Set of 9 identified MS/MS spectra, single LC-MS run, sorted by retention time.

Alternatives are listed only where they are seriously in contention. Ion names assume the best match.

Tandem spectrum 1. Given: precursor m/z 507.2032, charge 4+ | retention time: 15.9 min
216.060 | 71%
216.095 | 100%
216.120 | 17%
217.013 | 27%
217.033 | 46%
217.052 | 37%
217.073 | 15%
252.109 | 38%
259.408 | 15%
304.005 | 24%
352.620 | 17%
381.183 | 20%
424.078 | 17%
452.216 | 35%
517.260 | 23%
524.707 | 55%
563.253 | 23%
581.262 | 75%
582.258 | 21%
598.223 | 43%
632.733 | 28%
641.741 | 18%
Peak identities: b2 (252.109); y3 (381.183); y4 (452.216); y5-CH4SO (517.260); b10^2+ (524.707); y5-H2O (563.253); y5 (581.262); b11^2+ (598.223); b12-H2O^2+ (632.733); b12^2+ (641.741)
Shortlist:
* NHGESSHSPDM[+15.9949]SYEAM[+15.9949]SK, very likely
Modifications: oxidation on M11 and oxidation on M16; Molecular formula: C80H120N24O34S2; Theoretical neutral mass: 2024.7840 Da; Intensity explained: 47%; Source protein: sn-1-specific diacylglycerol lipase ABHD11 (ABHD11, Q3SZ73); Precursor neutral mass: 2024.784 Da

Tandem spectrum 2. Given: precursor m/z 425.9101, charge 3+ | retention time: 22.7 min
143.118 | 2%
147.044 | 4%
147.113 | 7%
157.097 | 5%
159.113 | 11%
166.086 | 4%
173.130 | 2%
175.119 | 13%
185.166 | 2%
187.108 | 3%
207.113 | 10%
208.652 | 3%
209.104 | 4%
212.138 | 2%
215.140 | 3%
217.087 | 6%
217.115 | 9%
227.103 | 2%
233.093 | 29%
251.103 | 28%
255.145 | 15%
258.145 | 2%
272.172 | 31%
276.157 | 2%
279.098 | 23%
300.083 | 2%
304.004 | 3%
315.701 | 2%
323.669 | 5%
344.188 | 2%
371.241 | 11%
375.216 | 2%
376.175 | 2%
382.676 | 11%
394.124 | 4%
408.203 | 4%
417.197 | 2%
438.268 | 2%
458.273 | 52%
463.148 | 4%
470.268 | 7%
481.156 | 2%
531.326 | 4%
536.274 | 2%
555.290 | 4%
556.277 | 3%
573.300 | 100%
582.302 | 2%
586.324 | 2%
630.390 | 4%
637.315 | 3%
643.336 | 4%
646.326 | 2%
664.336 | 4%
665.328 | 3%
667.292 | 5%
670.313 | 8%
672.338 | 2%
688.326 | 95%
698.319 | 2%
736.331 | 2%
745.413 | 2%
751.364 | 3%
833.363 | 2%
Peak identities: y1 (175.119); y3^2+ (208.652); b2 (209.104); y5^2+ (315.701); b6^2+ (323.669); y8^2+ (470.268); y4 (531.326); y5 (630.390); b6 (646.326)
Shortlist:
* HAKPPDVDLKR, very likely
Modifications: none; Molecular formula: C56H94N18O16; Theoretical neutral mass: 1274.7095 Da; Intensity explained: 7%; Precursor neutral mass: 1274.708 Da
Probable second peptide in the scan: YDDSVPR (2+, m/z 426.20): y2 (272.172); b2 (279.098); y3 (371.241); b3 (394.124); y4 (458.273); b4 (481.156); y5 (573.300); y6 (688.326)

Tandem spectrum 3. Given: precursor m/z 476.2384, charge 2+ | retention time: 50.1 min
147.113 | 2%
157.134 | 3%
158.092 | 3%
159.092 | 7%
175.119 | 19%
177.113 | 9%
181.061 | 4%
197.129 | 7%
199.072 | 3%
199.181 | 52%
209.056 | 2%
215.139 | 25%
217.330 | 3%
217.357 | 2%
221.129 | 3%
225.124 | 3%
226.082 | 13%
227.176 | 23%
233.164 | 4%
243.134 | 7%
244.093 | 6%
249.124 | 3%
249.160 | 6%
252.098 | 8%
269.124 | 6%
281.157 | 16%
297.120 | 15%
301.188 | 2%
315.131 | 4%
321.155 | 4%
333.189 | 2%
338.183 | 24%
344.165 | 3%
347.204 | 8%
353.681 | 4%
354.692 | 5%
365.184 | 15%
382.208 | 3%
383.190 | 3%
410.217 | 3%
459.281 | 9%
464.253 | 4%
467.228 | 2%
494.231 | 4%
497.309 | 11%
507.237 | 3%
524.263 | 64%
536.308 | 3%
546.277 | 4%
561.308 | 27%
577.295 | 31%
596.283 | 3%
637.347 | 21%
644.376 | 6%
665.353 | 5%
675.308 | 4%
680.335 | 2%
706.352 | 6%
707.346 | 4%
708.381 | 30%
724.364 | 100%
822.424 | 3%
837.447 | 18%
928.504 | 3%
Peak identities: y1-NH3 (158.092); Imm-W (159.092); y1 (175.119); b2-H2O (226.082); b2 (244.093); b3-H2O (297.120); b3 (315.131); y2-NH3 (321.155); y2 (338.183); y5^2+ (354.692); precursor-H2O^2+ (467.228); y3-NH3 (507.237); y3 (524.263); b5-H2O (596.283); y4 (637.347); y5 (708.381); y6 (822.424)
Shortlist:
* ENALWYR, near certain
Modifications: none; Molecular formula: C44H62N12O12; Theoretical neutral mass: 950.4610 Da; Intensity explained: 32%; Precursor neutral mass: 950.462 Da

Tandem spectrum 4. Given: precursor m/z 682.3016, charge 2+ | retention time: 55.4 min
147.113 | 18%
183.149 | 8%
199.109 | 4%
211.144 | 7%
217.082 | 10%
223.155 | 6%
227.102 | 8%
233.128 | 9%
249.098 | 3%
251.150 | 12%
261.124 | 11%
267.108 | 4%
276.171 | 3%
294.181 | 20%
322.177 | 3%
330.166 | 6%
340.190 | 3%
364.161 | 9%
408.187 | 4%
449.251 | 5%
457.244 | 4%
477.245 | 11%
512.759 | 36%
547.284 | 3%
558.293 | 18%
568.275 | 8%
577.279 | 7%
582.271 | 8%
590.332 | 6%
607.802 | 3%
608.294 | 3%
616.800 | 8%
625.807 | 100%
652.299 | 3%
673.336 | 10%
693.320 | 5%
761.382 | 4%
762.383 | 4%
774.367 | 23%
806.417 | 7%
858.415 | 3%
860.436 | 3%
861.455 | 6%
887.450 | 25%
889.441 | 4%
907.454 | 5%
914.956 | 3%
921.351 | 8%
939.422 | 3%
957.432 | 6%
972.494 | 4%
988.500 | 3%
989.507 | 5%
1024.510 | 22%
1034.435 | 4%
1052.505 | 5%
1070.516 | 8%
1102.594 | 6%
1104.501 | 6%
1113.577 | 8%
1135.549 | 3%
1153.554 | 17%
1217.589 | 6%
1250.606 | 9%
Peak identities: b2 (217.082); b3 (330.166); y8 (921.351); y9 (1034.435)
Shortlist:
* SELLDAC[+57.0215]TFHGN, very likely
Modifications: carbamidomethylation on C7; Molecular formula: C57H86N16O21S; Theoretical neutral mass: 1362.5874 Da; Intensity explained: 5%; Precursor neutral mass: 1362.589 Da
Probable second peptide in the scan: IPEHLTDTYFK (2+, m/z 682.35): y1 (147.113); b2 (211.144); y2 (294.181); y3 (457.244); b4 (477.245); y4 (558.293); b5 (590.332); y6 (774.367); y7 (887.450); b8 (907.454); y8 (1024.510); b9 (1070.516); y9 (1153.554); b10 (1217.589); y10 (1250.606)

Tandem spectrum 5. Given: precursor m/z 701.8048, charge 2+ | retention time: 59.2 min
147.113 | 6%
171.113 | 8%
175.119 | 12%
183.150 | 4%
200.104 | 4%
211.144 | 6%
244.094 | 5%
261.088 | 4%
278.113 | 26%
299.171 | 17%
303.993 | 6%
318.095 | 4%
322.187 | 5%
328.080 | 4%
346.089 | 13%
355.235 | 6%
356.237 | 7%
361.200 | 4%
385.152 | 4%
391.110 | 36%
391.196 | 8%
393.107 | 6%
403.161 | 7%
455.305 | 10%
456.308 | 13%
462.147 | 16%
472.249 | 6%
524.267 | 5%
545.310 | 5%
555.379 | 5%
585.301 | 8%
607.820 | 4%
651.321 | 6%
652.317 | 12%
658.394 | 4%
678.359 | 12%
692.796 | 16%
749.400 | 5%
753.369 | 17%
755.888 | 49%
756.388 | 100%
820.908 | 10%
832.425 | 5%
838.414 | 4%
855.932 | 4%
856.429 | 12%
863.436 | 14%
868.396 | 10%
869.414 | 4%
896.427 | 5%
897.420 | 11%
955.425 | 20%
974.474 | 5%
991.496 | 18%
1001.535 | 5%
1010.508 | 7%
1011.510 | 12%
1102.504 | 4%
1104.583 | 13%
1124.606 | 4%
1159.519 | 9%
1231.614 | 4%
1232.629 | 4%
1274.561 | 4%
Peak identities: y1 (175.119); b2 (244.094); y2 (361.200); y3 (524.267); y5 (652.317); precursor-H2O^2+ (692.796); y6 (753.369); y7 (868.396); y8 (955.425); y9 (1102.504); y10 (1159.519); y11 (1274.561)
Shortlist:
* QDGFSDTGAYWR, near certain
Modifications: none; Molecular formula: C62H83N17O21; Theoretical neutral mass: 1401.5949 Da; Intensity explained: 17%; Source protein: Angiotensin-converting enzyme (ACE, P12820); Precursor neutral mass: 1401.595 Da

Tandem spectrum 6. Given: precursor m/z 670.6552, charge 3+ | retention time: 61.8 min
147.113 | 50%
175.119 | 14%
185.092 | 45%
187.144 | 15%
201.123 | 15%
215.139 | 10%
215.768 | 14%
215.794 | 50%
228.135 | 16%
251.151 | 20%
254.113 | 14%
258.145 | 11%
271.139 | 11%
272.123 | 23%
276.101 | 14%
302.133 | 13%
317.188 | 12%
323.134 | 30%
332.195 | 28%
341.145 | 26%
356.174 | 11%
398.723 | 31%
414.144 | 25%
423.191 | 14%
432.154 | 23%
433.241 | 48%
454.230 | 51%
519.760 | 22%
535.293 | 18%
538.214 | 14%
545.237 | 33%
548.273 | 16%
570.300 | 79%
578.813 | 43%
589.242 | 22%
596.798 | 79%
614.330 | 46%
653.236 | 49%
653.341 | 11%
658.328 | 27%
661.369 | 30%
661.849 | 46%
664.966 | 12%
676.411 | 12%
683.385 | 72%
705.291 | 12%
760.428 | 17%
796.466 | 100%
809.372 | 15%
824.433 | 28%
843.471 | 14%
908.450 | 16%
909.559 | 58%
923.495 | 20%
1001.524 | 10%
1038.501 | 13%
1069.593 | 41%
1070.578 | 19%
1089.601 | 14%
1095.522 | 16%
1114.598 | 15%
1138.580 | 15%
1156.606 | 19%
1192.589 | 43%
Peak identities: y1 (175.119); b2 (276.101); y8^2+ (519.760); y9^2+ (548.273); y10^2+ (596.798); y11^2+ (653.341); b6 (705.291); b9-CH4SO (908.450); y8 (1038.501); y9 (1095.522); y10 (1192.589)
Shortlist:
* M[+15.9949]QQTEALPGPSLDQWHR, very likely
Modifications: oxidation on M1; Molecular formula: C86H132N26O28S; Theoretical neutral mass: 2008.9425 Da; Intensity explained: 15%; Source protein: ADP-ribosylation factor-like protein 6-interacting protein 4 (ARL6IP4, A0AAA9TN08); Precursor neutral mass: 2008.944 Da

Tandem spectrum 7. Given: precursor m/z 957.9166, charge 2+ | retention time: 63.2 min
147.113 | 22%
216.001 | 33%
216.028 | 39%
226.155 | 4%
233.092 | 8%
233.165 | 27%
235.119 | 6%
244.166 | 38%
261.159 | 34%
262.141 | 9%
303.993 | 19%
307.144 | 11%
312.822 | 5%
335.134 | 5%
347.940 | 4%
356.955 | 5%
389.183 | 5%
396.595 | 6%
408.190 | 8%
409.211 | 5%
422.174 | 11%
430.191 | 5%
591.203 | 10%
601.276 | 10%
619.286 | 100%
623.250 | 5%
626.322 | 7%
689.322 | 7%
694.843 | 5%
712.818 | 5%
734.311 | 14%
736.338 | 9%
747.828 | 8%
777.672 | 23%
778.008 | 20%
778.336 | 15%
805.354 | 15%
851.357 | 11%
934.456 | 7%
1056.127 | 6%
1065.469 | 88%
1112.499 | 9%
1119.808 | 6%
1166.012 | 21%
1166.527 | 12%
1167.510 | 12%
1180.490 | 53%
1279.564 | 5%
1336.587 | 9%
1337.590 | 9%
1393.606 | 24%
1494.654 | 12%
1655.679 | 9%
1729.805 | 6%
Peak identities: y1 (147.113); a2 (233.165); b2 (261.159); y2 (307.144); y3 (408.190); y5-H2O (601.276); y5 (619.286); y6 (734.311); y14^2+ (747.828); y7 (805.354); y9 (1065.469); y10 (1180.490); y11 (1279.564); y12 (1336.587); y12 isotope (1337.590); b13 (1393.606); y14 (1494.654)
Shortlist:
* FLC[+57.0215]TGGVDPYADPNTC[+57.0215]K, very likely
Modifications: carbamidomethylation on C3 and carbamidomethylation on C16; Molecular formula: C82H123N21O28S2; Theoretical neutral mass: 1913.8288 Da; Intensity explained: 52%; Source protein: Complement factor B (CFB, P81187); Precursor neutral mass: 1913.819 Da

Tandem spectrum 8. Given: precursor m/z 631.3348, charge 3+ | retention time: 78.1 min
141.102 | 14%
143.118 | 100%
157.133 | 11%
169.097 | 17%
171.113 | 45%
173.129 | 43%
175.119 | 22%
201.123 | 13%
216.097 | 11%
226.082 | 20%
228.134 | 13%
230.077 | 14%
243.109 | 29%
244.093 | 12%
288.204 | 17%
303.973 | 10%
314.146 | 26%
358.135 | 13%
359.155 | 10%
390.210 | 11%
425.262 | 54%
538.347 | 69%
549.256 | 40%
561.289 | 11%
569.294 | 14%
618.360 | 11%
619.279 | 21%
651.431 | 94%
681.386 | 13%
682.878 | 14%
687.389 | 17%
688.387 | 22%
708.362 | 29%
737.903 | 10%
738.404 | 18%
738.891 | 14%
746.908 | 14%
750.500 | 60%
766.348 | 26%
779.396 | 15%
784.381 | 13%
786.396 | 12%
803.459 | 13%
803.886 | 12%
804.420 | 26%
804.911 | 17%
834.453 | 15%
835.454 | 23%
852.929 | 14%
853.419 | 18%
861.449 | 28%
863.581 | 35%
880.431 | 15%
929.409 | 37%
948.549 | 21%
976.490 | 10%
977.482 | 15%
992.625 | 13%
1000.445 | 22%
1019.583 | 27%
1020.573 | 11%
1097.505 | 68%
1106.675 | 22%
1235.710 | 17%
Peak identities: a2 (143.118); b2 (171.113); y1 (175.119); DQ-CO internal (216.097); ND internal (230.077); DQ internal (244.093); y2 (288.204); NDQ internal (358.135); y3 (425.262); y4 (538.347); y10^2+ (618.360); y5 (651.431); y11^2+ (682.878); y12-H2O^2+ (737.903); y12-H2O^2+ isotope (738.404); y12^2+ (746.908); y6 (750.500); y13^2+ (804.420); y14-NH3^2+ (852.929); y14^2+ (861.449); y7 (863.581); y8 (992.625); y9 (1106.675); y10 (1235.710)
Shortlist:
* AVNDQEENELVILHLR, near certain
Modifications: none; Molecular formula: C81H134N24O28; Theoretical neutral mass: 1890.9799 Da; Intensity explained: 48%; Source protein: TBC1 domain family member 4 (TBC1D4, E1BPA1); Precursor neutral mass: 1890.983 Da
Probable second peptide in the scan: KDDPLTNLNTAFDVAEK (3+, m/z 630.99): b3 (359.155); y5 (561.289); b5 (569.294); y6 (708.362); y7 (779.396); b7 (784.381)

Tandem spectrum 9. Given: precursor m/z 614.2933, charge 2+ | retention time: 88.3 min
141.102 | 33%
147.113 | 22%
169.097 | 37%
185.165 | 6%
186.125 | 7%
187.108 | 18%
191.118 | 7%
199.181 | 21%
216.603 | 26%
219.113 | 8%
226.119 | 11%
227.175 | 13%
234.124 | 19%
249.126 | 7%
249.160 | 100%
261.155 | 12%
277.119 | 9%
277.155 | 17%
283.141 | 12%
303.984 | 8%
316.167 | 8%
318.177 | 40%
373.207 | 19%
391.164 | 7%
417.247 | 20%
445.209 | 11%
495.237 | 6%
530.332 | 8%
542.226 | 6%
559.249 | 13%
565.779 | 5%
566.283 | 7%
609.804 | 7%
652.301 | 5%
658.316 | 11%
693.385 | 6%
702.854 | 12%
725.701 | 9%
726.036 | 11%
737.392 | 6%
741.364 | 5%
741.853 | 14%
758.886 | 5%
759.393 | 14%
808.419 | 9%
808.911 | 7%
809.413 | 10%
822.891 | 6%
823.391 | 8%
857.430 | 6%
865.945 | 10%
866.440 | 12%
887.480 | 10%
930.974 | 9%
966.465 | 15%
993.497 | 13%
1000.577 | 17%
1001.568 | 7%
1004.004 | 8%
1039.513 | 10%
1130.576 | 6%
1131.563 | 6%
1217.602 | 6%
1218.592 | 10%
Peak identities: y1 (147.113); a2 (234.124); y6 (737.392); y8 (966.465)
Shortlist:
* NFNDWFGSIK, very likely
Modifications: none; Molecular formula: C58H78N14O16; Theoretical neutral mass: 1226.5720 Da; Intensity explained: 7%; Source protein: Nesprin-2 (SYNE2, F1MF78); Precursor neutral mass: 1226.572 Da

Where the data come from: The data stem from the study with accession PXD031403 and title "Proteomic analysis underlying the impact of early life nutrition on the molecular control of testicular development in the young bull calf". The sample was obtained from Bos taurus. Sample conditions: material: testes parenchyma. The peptides come from proteins digested with trypsin. MS/MS on Q Exactive, fragmentation by HCD.